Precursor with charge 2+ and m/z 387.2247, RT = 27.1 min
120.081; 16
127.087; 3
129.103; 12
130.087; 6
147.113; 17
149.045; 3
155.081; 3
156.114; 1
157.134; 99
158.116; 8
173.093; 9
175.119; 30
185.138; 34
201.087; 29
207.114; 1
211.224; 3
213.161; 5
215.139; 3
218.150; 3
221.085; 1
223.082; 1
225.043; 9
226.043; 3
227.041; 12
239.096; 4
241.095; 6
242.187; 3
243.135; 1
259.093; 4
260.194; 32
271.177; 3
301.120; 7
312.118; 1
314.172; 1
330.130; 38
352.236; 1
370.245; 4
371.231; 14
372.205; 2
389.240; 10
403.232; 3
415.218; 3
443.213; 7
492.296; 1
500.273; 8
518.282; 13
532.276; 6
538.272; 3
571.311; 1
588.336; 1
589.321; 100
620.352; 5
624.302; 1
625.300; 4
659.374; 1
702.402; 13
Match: ALAEELK [0.50]; or ALAEEIK [0.50]
Measured neutral mass: 772.435 Da
Identified fragments (first sequence): 129.10 -> y1-H2O, 130.09 -> y1-NH3, 147.11 -> y1, 157.13 -> a2, 173.09 -> int(AE-CO), 201.09 -> int(AE), 215.14 -> int(EL-CO), 242.19 -> y2-H2O, 243.14 -> int(EL), 259.09 -> int(EE), 260.19 -> y2, 312.12 -> int(AEE-H2O), 314.17 -> int(LAE), 330.13 -> int(AEE), 371.23 -> y3-H2O, 389.24 -> y3, 443.21 -> int(LAEE), 500.27 -> y4-H2O, 518.28 -> y4, 571.31 -> y5-H2O, 589.32 -> y5, 702.40 -> y6

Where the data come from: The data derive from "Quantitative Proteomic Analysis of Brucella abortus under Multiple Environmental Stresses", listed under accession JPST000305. The sample was prepared from Brucella abortus. Sample conditions: strain: 104-M; material: cells. Digest: trypsin. MS used: Q Exactive.